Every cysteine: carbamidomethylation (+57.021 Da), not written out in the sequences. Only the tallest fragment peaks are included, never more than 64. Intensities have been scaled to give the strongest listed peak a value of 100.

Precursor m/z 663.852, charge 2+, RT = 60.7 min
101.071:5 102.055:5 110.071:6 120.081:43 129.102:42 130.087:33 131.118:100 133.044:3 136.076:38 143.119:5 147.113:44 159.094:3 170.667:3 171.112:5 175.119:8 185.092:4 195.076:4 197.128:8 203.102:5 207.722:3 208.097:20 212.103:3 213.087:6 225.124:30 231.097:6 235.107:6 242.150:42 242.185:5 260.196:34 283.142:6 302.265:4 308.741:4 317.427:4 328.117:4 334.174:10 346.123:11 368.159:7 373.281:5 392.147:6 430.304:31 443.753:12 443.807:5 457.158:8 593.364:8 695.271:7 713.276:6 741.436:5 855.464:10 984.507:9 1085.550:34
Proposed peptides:
- LQTEDFYGILK (confidence 99%)
Modified residues: none; Formula: C62H95N13O19; Matched intensity: 68%; Precursor neutral mass: 1325.689 Da; Stretches of unproven order: L1-Q2, D5-F6
Peak assignments:
101.071 5 Q immonium
102.055 5 E immonium
110.071 6 ?
120.081 43 F immonium
129.102 42 y1-H2O
130.087 33 y1-NH3
131.118 100 ?
133.044 3 ?
136.076 38 Y immonium
143.119 5 internal-GI-CO
147.113 44 y1
159.094 3 ?
170.667 3 ?
171.112 5 internal-GI
175.119 8 ?
185.092 4 ?
195.076 4 ?
197.128 8 ?
203.102 5 internal-TE-CO
207.722 3 ?
208.097 20 ?
212.103 3 ?
213.087 6 internal-TE-H2O
225.124 30 b2-NH3
231.097 6 internal-TE
235.107 6 ?
242.150 42 b2
242.185 5 y2-H2O
260.196 34 y2
283.142 6 ?
302.265 4 ?
308.741 4 ?
317.427 4 ?
328.117 4 internal-TED-H2O
334.174 10 internal-YGI
346.123 11 internal-TED
368.159 7 internal-FYG
373.281 5 y3
392.147 6 internal-EDF
430.304 31 y4
443.753 12 ?
443.807 5 ?
457.158 8 ?
593.364 8 y5
695.271 7 ?
713.276 6 ?
741.436 5 ?
855.464 10 y7
984.507 9 y8
1085.550 34 y9

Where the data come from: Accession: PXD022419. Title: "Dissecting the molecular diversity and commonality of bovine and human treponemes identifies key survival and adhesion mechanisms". Sample conditions: material: cell pellet. Protein cleavage by trypsin. MS instrument: Q Exactive.